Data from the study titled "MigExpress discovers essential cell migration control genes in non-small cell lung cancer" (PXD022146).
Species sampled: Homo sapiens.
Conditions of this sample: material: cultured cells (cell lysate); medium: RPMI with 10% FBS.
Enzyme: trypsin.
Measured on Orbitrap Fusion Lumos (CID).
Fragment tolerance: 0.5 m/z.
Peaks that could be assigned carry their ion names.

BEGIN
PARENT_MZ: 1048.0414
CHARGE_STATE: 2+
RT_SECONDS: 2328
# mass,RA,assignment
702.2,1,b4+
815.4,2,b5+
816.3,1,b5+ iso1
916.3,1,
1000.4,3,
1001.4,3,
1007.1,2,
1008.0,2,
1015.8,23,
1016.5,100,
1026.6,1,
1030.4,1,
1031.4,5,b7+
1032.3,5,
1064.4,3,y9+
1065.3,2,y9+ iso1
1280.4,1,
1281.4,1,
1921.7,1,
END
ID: [TMT6plex]-ALC[Carbamidomethyl]QITDSTM[Oxidation]LQAIER - fairly high
Chemical formula: C84[13C]4H152N23[15N]O30S2
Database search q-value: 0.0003
Precursor neutral mass: 2094.068 Da
Stretches of unproven order: A1-Q4, T6-D7, S8-R16